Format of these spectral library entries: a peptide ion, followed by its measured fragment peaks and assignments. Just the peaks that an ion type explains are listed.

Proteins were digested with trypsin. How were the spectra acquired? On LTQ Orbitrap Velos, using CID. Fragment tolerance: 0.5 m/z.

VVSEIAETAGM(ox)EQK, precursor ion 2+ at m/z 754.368
386.16 9 y3-H2O
404.20 16 y3
510.25 10 b5-H2O
528.28 26 b5
529.25 9 b5 isotope
551.29 30 y4
599.35 21 b6
608.22 100 y5
679.26 55 y6
680.30 19 y6 isotope
728.50 14 b7
745.18 30 precursor-H2O^2+
780.33 57 y7
781.43 9 y7 isotope
811.49 26 b8-H2O
829.51 19 b8
882.52 32 b9-H2O
883.52 16 b9-H2O isotope
900.49 30 b9
901.49 13 b9 isotope
909.38 47 y8
910.48 16 y8 isotope
980.47 83 y9
981.40 20 y9 isotope
1086.56 10 b11-H2O
1093.55 20 y10
1104.49 42 b11
1309.56 19 y12
1361.72 11 b13
Reliability: secure, 99%

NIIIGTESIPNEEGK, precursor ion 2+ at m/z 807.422
341.19 12 b3
454.35 6 b4
673.34 100 y6
684.92 14 y13-H2O^2+
741.38 8 b7
786.52 23 y7
873.43 25 y8
923.47 41 b9-H2O
941.52 23 b9
1002.28 31 y9
1003.30 8 y9 isotope
1142.66 7 y11-H2O
1160.55 37 y11
1255.67 9 y12-H2O
1273.64 27 y12
1386.74 7 y13
1410.74 6 b13
Reliability: secure, 99%

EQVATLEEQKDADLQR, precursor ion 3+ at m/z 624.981
240.11 8 b2-H2O
339.13 19 b3-H2O
410.17 12 b4-H2O
416.23 6 y3
487.31 3 y8^2+
511.30 14 b5-H2O
531.32 8 y4
532.48 3 y4 isotope
539.44 9 y14^3+
551.79 6 y9^2+
602.40 4 y5
607.46 21 y10-H2O^2+
616.43 34 y10^2+
673.06 86 y11^2+
717.43 5 y6
723.55 97 y12^2+
750.16 8 y13-H2O^2+
759.09 100 y13^2+
808.64 56 y14^2+
Reliability: secure, 99%

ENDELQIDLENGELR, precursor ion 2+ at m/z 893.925
288.13 4 y2
341.07 4 b3-H2O
470.09 14 b4-H2O
474.28 7 y4
583.13 18 b5-H2O
588.31 24 y5
589.32 5 y5 isotope
601.31 9 b5
701.46 6 a6
711.29 11 b6-H2O
712.28 11 b6-NH3
717.37 34 y6
718.38 11 y6 isotope
729.37 11 b6
730.34 5 b6 isotope
824.36 26 b7-H2O
830.43 23 y7
831.45 6 y7 isotope
842.36 27 b7
843.49 9 b7 isotope
928.48 7 y8-NH3
939.45 5 b8-H2O
945.49 100 y8
946.49 38 y8 isotope
957.56 7 b8
1041.60 4 y9-NH3
1053.60 5 b9-NH3
1058.56 59 y9
1059.56 29 y9 isotope
1070.53 11 b9
1071.61 4 b9 isotope
1169.62 7 y10-NH3
1170.64 5 y10-NH3 isotope
1181.60 3 b10-H2O
1182.58 4 b10-NH3
1186.62 37 y10
1187.66 23 y10 isotope
1199.41 9 b10
1299.70 15 y11
1300.72 9 y11 isotope
1499.67 4 b13
1612.61 4 b14
Reliability: secure, 99%

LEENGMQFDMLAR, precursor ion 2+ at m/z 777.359
243.05 8 b2
359.14 23 y3
372.19 9 b3
490.36 31 y4
525.13 10 b5-H2O
526.22 23 b5-NH3
543.29 9 b5
605.29 45 y5
606.28 13 y5 isotope
656.43 60 y11^2+
674.23 8 b6
752.33 100 y6
753.44 25 y6 isotope
768.55 53 precursor-H2O^2+
802.35 10 b7
880.42 88 y7
881.40 38 y7 isotope
1011.45 27 y8
1012.42 12 y8 isotope
1064.46 11 b9
1068.46 39 y9
1069.44 19 y9 isotope
1178.42 10 b10-NH3
1182.55 38 y10
1183.50 15 y10 isotope
1195.56 8 b10
1311.62 23 y11
1312.62 14 y11 isotope
1379.57 10 b12
Reliability: secure, 99%